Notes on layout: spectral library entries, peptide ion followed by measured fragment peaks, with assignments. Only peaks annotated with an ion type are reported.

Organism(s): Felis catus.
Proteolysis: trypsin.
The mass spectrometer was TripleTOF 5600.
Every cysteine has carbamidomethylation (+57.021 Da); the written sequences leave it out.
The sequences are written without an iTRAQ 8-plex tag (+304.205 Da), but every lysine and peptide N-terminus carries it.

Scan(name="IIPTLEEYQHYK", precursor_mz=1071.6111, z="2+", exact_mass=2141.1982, moz=np.array([305.211, 390.298, 418.293, 451.324, 503.378, 531.380, 614.386, 751.441, 806.411, 842.553, 862.451, 1042.558, 1062.616, 1063.097, 1100.631, 1391.750]), intensity=np.array([17, 13, 100, 10, 11, 56, 4, 12, 6, 4, 7, 9, 3, 5, 4, 7]), label=["cleaved tag", "a1", "b1", "y1", "a2", "b2", "y2", "y3", "y10^2+", "b5", "y4-NH3", "y5", "precursor-H2O^2+", "precursor-NH3^2+", "b7", "b9"])
Estimated probability: 98%

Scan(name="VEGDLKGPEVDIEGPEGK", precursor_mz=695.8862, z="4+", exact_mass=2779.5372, moz=np.array([284.126, 305.209, 404.282, 441.198, 451.312, 508.341, 533.324, 619.363, 625.889, 637.378, 705.369, 734.432, 791.455, 818.447, 865.492, 874.485, 920.487, 1307.761, 1533.878]), intensity=np.array([13, 46, 30, 10, 52, 100, 12, 13, 17, 51, 43, 50, 13, 18, 11, 33, 17, 25, 19]), label=["internal-GPE", "cleaved tag", "b1", "internal-PEVD", "y1", "y2", "b2", "y3-H2O", "b6^2+", "y3", "b4", "y4", "y5", "b5", "b11-H2O^2+", "b11^2+", "y6", "b7", "b9"])
Estimated probability: 99%

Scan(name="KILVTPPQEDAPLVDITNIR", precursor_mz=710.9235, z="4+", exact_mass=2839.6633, moz=np.array([171.114, 175.120, 183.151, 195.114, 199.109, 201.124, 211.146, 216.100, 226.120, 229.121, 271.179, 288.206, 305.213, 310.215, 323.174, 329.185, 385.224, 402.242, 424.222, 425.242, 452.218, 470.187, 503.293, 567.242, 616.377, 638.281, 731.407, 737.514, 743.471, 822.599, 830.474, 850.598, 935.685, 943.554, 963.681, 1040.613, 1062.748, 1111.659, 1145.790, 1163.794, 1260.840, 1485.980, 1801.076]), intensity=np.array([3, 14, 34, 8, 4, 4, 24, 4, 10, 4, 4, 5, 9, 6, 20, 3, 5, 5, 5, 15, 11, 15, 19, 71, 53, 18, 71, 22, 4, 6, 77, 34, 11, 34, 42, 100, 47, 8, 40, 35, 5, 6, 7]), label=["internal-TP-CO", "y1", "internal-PL-CO", "internal-PP", "internal-TP", "internal-VT", "internal-PL", "internal-TN", "internal-PQ", "internal-DI", "y2-NH3", "y2", "cleaved tag", "internal-PLV", "internal-PPQ", "internal-ITN", "y3-NH3", "y3", "internal-TPPQ", "internal-PLVD", "internal-PPQE", "internal-PQED", "y4", "internal-PPQED", "y5", "internal-PPQEDA", "y6", "b1", "b8^2+", "a2", "y7", "b2", "a3", "y8", "b3", "y9", "b4", "y10", "b5-H2O", "b5", "b6", "b8", "b11"])
Estimated probability: 99%